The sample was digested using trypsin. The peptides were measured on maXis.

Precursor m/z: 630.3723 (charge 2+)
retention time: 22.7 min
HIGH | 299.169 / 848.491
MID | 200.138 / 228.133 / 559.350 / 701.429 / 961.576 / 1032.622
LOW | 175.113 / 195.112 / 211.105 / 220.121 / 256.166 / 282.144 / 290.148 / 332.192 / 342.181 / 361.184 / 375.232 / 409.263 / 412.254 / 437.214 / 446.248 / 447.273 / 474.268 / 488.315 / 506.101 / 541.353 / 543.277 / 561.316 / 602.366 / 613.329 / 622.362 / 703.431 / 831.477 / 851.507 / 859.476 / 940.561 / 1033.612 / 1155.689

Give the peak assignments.
y3 at 375.232, y4 at 488.315, y5 at 559.350, y7 at 701.429, y8 at 848.491, y9 at 961.576, y10 at 1032.622, b2 at 228.133, b3 at 299.169, b4 at 412.254, b2-NH3 at 211.105, b3-NH3 at 282.144, b6-NH3 at 613.329, a2 at 200.138, AAI internal at 256.166, FAA internal at 290.148, AIF internal at 332.192, FAAA internal at 361.184

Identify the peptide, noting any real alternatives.
* NLAIFAAAILSR	99%